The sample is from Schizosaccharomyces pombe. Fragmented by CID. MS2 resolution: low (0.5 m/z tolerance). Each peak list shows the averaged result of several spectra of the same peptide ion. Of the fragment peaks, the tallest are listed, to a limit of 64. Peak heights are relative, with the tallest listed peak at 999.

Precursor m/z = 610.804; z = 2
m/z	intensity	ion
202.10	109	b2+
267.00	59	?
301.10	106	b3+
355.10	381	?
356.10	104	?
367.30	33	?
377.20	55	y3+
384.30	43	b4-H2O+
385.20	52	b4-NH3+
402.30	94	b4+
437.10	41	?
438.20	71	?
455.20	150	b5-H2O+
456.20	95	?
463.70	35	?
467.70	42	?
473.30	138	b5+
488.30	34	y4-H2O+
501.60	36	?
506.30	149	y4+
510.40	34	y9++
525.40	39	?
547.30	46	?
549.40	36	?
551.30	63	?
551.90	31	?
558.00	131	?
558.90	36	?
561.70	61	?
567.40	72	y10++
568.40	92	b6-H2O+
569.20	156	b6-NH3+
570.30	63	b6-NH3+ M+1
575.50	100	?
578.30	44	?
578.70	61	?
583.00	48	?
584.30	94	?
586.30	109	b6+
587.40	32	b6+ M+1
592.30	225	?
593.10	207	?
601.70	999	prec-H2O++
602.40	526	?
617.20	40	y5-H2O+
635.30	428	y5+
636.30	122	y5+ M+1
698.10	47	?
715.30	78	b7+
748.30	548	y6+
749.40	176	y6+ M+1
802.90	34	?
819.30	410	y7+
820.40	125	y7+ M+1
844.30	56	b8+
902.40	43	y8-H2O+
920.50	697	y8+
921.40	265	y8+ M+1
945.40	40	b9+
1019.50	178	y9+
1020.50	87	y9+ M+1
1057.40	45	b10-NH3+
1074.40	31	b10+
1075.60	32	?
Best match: SNVTAIEETEK (confidence 99%)
Modified residues: none | Molecular formula: C50H85N13O22 | Intensity explained: 68% | Source protein: Probable anthranilate synthase component 1 (trp3, O94582)